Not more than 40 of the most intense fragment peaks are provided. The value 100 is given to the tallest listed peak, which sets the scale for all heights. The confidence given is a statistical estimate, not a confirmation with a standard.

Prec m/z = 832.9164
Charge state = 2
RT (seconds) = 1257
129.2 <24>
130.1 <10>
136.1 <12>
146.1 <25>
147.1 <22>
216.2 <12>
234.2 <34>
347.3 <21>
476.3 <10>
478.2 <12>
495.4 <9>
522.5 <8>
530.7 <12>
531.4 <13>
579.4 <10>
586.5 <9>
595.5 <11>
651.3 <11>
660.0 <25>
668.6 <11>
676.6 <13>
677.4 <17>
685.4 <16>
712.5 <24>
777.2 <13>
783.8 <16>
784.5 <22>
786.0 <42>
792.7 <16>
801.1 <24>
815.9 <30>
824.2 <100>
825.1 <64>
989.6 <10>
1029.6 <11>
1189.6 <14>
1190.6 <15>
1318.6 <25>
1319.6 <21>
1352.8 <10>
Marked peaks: y1 at 147.1, y2 at 234.2, y3 at 347.3, y4 at 476.3, b6 at 712.5, b8 at 989.6, b8 2+ at 495.4, b10 at 1189.6, b10 2+ at 595.5, b11 at 1318.6, b11 2+ at 660.0, y1-H2O at 129.2, y2-H2O at 216.2, p-H2O 2+ at 824.2, imm. Y at 136.1, b11 M+1 at 1319.6
Sequences that fit:
1. QRNEALYNAEELSK, secure
Mods: none
Elemental formula: C70H113N21O26
Precursor error: +1.0 ppm
Intensity explained: 47%
From protein: Coiled-coil domain-containing protein 18 (Ccdc18, Q640L5)
Taxon: Mus musculus

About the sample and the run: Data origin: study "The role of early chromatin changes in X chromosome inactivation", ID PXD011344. The sample originates from Mus musculus. The sample: strain: TX1072 female embryonic stem cell line or derived clone; material: embryonic stem cell nuclear extract; extract: anti-FLAG immunoprecipitation, on-bead digest. Proteolytic enzyme: trypsin. Precursors were fragmented using HCD; instrument: Orbitrap Fusion. MS2 resolution: low (0.5 m/z tolerance).